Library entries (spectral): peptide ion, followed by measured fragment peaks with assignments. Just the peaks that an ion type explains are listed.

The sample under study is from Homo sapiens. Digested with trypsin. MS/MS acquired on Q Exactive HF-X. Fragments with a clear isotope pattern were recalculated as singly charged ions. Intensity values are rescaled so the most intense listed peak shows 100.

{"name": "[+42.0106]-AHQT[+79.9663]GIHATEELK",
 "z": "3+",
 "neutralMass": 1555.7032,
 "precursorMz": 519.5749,
 "msms": {"209.104": [22, "internal HA"], "251.115": [63, "b2"], "260.198": [64, "y2"], "266.126": [27, "internal HQ"], "360.141": [19, "internal TEE"], "379.171": [25, "b3"], "434.177": [20, "b7++"], "462.215": [37, "b4-H3PO4"], "619.332": [26, "y5"], "632.317": [78, "b6-H3PO4"], "690.368": [66, "y6"], "769.376": [68, "b7-H3PO4"], "827.428": [58, "y7"], "1070.503": [55, "b10-H3PO4"], "1199.550": [100, "b11-H3PO4"], "1297.531": [21, "b11"], "1345.683": [57, "y12-H3PO4"]}}
Confidence: very high

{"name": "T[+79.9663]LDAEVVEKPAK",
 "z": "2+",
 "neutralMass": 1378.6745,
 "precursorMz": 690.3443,
 "msms": {"312.156": [100, "b3-H3PO4"], "315.204": [47, "y3"], "443.298": [25, "y4"], "512.238": [44, "b5-H3PO4"], "611.307": [24, "b6-H3PO4"], "770.479": [53, "y7"], "899.524": [34, "y8"], "970.556": [80, "y9"], "1085.586": [64, "y10"]}}
Confidence: very high

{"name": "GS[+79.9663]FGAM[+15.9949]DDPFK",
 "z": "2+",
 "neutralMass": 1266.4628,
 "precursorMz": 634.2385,
 "msms": {"274.119": [26, "b3-H3PO4"], "294.182": [14, "y2"], "391.236": [100, "y3"], "506.262": [14, "y4"], "621.296": [15, "y5"], "704.332": [19, "y6-CH4SO"], "775.368": [16, "y7-CH4SO"], "779.274": [19, "b8-H3PO4"], "832.386": [66, "y8-CH4SO"], "839.369": [18, "y7"], "896.386": [91, "y8"]}}
Confidence: very high

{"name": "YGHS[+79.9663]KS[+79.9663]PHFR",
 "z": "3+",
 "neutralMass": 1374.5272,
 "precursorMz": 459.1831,
 "msms": {"230.127": [11, "y3++"], "235.120": [6, "internal PH"], "322.188": [30, "y2"], "340.140": [5, "b3-H2O"], "358.154": [10, "b3"], "427.172": [9, "b4-H3PO4"], "529.241": [4, "y8-H3PO4++"], "555.267": [13, "b5-H3PO4"], "556.299": [100, "y4"], "625.320": [72, "y5-H3PO4"], "753.411": [6, "y6-H3PO4"], "1057.474": [24, "y8-H3PO4"], "1114.496": [18, "y9-H3PO4"]}}
Confidence: very high